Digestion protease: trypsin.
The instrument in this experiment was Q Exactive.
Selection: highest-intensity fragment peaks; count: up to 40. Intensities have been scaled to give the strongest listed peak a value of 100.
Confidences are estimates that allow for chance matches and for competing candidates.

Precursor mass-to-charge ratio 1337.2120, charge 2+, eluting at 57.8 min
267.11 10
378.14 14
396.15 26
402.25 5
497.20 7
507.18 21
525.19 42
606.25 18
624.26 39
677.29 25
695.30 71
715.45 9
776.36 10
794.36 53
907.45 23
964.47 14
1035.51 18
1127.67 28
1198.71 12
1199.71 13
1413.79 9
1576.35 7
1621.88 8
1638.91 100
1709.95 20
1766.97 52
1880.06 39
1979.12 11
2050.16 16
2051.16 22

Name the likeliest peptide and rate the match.
EEHEVAVLGAPQSQAPLTTTVINIR
Estimated probability: 0.99
Competing matches: nothing close

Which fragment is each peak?
402.25	y3
715.45	y6
1127.67	y10
1198.71	y11
1413.79	y13
1638.91	y15
1709.95	y16
1766.97	y17
1880.06	y18
1979.12	y19
2050.16	y20
396.15	b3
525.19	b4
624.26	b5
695.30	b6
794.36	b7
907.45	b8
964.47	b9
1035.51	b10
1621.88	y15-NH3
378.14	b3-H2O
507.18	b4-H2O
606.25	b5-H2O
677.29	b6-H2O
776.36	b7-H2O
497.20	a4
267.11	internal-EH
1199.71	y11 isotope
2051.16	y20 isotope

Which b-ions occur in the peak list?
b3, b4, b5, b6, b7, b8, b9 and b10.